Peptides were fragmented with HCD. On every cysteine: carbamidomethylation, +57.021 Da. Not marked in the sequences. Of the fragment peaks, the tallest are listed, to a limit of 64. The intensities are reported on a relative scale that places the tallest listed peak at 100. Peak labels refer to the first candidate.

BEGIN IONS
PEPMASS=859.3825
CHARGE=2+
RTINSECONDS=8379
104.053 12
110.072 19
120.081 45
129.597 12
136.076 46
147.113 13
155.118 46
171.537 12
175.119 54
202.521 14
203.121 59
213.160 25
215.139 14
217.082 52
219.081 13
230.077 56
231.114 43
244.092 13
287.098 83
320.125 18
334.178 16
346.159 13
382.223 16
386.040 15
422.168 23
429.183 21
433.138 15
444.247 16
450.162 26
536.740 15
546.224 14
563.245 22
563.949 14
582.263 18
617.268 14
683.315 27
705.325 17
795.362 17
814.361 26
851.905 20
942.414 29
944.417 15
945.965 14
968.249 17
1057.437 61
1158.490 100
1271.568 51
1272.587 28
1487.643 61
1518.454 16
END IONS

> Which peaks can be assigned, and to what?
m/z 104.053: imm(M)
m/z 120.081: imm(F)
m/z 175.119: y1
m/z 203.121: a2
m/z 215.139: internal-LT
m/z 217.082: internal-SE
m/z 219.081: internal-MS
m/z 231.114: b2
m/z 244.092: internal-DQ
m/z 429.183: b4-18
m/z 582.263: y4
m/z 683.315: y5
m/z 814.361: y6
m/z 942.414: y7
m/z 1057.437: y8
m/z 1158.490: y9
m/z 1271.568: y10
m/z 1487.643: y12

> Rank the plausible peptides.
VMSELTDQMTFMER - almost certain